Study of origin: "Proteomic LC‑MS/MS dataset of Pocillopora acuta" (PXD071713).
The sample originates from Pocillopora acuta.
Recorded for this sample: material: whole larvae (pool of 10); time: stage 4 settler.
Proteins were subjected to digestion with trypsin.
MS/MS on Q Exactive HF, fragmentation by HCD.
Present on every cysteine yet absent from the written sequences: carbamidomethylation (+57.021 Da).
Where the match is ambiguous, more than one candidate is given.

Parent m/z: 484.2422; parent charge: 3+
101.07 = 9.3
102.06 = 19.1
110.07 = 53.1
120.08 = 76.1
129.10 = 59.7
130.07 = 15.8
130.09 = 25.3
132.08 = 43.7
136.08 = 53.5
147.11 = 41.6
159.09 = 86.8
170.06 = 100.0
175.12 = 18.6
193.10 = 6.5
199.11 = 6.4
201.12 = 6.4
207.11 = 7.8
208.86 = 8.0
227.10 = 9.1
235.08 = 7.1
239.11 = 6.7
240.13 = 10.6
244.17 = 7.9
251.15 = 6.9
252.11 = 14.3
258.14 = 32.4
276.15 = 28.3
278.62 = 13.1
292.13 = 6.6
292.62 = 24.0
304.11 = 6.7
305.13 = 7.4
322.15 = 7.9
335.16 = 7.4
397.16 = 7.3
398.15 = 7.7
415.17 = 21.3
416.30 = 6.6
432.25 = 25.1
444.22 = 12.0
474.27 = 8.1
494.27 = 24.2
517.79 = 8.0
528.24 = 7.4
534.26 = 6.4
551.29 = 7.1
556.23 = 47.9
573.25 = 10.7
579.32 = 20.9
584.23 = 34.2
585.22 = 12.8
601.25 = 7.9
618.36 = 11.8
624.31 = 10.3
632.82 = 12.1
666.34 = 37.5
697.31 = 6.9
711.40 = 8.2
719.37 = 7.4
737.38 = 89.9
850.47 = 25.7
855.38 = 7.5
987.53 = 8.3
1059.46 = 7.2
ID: WYNHIASFGVEK - very high, 99%
Modifications: none; Elemental formula: C69H95N17O18; Calculated mass: 1449.7041 Da; Matched intensity: 67%; Cleavages seen: 10 of 11; Measured neutral mass: 1449.705 Da; Stretches of unproven order: G9-V10
Assignments: 737.38 -> y7; 159.09 -> imm W; 120.08 -> imm F; 129.10 -> y1-H2O; 136.08 -> imm Y; 110.07 -> imm H; 147.11 -> y1; 666.34 -> y6; 584.23 -> b4-NH3; 258.14 -> y2-H2O; 276.15 -> y2; 850.47 -> y8; 130.09 -> y1-NH3; 432.25 -> y4; 494.27 -> y9++; 292.62 -> b4-NH3++; 415.17 -> YNH internal; 579.32 -> y5; 102.06 -> imm E; 252.11 -> NH internal; 632.82 -> y11++; 573.25 -> a4; 624.31 -> y11-NH3++; 987.53 -> y9; 322.15 -> a2; 601.25 -> b4; 855.38 -> b7-NH3; 719.37 -> y7-H2O; 1059.46 -> b9-NH3; 551.29 -> y10++; 251.15 -> HI internal; 697.31 -> b5-NH3; 292.13 -> SFG internal